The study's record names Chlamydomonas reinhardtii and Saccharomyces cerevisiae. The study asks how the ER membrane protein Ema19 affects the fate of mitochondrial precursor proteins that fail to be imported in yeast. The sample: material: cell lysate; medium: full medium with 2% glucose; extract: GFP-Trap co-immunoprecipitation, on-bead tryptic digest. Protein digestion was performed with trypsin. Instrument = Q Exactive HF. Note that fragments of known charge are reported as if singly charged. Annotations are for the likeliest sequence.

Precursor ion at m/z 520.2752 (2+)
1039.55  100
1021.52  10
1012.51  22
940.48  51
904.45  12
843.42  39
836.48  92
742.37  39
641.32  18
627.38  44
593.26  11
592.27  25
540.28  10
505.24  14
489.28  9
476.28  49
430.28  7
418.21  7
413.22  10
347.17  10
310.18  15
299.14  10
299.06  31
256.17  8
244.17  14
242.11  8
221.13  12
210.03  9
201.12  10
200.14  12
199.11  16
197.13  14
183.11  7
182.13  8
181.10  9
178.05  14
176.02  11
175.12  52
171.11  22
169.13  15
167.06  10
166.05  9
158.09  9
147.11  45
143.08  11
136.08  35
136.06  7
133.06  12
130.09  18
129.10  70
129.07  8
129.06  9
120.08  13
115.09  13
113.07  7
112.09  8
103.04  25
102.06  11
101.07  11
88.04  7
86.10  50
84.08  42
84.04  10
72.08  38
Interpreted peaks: y1 +R at 175.12; y4 +YTT at 540.28; y5 +T at 641.32; y6 +T at 742.37; y7 +T at 843.42; y8 +P at 940.48; b2 +VP at 197.13; y1-NH3 at 158.09; a2 at 169.13; imm(V) at 72.08; imm(R-NH3) at 112.09; imm(Y) at 136.08
Peptide call: VPTTTYTTR, probability 99%
PTMs: none; Theoretical neutral mass: 1038.5346 Da; Mass error: +1.2 ppm; Share of listed intensity explained: 24%; Backbone bonds with an ion: 6 of 8; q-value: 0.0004; Protein match: Serine/threonine-protein kinase PTK2/STK2 (PTK2, P47116); Position in protein: 327-335